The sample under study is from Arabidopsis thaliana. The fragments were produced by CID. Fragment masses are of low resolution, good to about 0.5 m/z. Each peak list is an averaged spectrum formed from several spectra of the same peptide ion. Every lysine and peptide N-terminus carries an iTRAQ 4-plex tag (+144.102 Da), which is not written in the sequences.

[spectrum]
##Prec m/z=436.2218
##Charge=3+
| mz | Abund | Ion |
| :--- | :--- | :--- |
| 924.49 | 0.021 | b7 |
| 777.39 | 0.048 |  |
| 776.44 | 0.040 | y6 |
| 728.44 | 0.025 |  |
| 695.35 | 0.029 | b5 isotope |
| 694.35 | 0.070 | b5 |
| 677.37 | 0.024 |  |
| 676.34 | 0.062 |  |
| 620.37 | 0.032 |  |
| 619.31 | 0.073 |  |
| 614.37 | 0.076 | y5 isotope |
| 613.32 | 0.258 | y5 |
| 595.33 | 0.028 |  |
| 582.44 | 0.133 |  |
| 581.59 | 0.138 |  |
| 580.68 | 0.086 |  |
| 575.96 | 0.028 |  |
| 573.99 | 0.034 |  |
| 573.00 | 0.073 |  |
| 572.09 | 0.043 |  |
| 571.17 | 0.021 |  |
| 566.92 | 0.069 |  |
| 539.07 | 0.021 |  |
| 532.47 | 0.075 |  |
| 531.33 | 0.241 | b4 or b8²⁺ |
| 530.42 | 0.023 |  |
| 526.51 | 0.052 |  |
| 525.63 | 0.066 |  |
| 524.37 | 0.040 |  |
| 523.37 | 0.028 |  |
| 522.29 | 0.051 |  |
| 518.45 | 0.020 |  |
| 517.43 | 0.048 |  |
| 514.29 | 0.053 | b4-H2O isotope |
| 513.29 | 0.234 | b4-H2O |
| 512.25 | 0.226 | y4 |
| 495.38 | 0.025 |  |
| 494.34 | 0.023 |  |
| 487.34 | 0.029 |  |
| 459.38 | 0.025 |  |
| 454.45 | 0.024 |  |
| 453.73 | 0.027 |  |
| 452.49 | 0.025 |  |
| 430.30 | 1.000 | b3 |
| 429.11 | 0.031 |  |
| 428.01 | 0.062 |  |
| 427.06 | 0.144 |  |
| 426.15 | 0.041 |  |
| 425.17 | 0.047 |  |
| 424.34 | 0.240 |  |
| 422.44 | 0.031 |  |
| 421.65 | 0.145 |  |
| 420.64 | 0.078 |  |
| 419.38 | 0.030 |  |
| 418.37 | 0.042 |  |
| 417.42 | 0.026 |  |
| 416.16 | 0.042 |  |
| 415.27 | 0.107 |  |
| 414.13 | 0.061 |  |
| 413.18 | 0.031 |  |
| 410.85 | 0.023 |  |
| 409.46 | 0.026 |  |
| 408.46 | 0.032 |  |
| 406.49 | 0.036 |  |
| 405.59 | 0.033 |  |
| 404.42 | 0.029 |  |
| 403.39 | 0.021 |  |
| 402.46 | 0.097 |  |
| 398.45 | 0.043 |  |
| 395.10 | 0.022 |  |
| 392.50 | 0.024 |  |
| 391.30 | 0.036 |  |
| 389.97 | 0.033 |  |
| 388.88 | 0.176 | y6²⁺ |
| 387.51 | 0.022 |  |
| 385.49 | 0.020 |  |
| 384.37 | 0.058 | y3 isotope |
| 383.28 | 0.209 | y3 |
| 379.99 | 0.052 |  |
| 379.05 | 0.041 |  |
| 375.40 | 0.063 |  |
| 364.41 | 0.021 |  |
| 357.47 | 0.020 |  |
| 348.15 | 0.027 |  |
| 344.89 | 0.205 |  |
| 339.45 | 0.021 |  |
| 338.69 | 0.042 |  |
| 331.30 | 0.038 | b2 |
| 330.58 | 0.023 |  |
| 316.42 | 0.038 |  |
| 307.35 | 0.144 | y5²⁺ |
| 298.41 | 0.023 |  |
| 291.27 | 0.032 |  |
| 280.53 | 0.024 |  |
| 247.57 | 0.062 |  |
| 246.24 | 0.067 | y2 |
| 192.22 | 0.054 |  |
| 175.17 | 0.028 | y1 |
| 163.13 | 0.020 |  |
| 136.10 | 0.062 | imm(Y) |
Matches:
  DAVTYTEHAR [secure]
Modified residues: only the fixed ones | Share of listed intensity explained: 43% | Backbone bonds with an ion: 8 of 9 | Organism: Arabidopsis thaliana | Order not shown by the fragments: D1-A2